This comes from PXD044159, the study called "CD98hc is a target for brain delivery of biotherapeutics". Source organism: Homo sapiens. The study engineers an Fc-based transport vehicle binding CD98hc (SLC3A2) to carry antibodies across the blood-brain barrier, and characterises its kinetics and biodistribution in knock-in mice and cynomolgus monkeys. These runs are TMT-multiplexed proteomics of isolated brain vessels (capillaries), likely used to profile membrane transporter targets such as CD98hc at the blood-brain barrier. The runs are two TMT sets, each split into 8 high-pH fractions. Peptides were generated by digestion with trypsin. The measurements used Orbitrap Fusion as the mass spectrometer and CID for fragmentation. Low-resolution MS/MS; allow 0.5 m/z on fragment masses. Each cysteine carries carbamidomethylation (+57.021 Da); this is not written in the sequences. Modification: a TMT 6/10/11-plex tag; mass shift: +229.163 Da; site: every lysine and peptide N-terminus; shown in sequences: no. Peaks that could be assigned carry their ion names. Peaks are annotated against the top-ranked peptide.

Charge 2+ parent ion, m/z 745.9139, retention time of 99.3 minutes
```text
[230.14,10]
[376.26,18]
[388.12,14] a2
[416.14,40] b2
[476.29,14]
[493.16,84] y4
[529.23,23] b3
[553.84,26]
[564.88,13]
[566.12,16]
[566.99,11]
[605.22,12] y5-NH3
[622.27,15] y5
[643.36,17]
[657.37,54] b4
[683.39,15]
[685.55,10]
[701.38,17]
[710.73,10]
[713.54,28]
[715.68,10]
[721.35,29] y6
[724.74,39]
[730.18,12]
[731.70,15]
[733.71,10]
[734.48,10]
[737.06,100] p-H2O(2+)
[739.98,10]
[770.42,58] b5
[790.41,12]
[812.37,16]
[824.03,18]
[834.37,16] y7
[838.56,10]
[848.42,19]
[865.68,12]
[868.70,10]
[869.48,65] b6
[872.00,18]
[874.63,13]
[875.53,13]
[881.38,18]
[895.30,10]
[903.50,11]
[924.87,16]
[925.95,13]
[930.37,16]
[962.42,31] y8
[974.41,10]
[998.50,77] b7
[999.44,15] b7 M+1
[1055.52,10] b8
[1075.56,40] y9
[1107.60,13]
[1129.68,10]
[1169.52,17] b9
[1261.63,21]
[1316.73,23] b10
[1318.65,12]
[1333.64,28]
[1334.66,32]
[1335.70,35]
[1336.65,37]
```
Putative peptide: GQ[Deamidated]LQLVEGNFR (confidence 0.95)
Error: +2.7 ppm
Explained intensity: 50%
Bond coverage: 9 of 10
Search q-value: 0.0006
Measured neutral mass: 1489.813 Da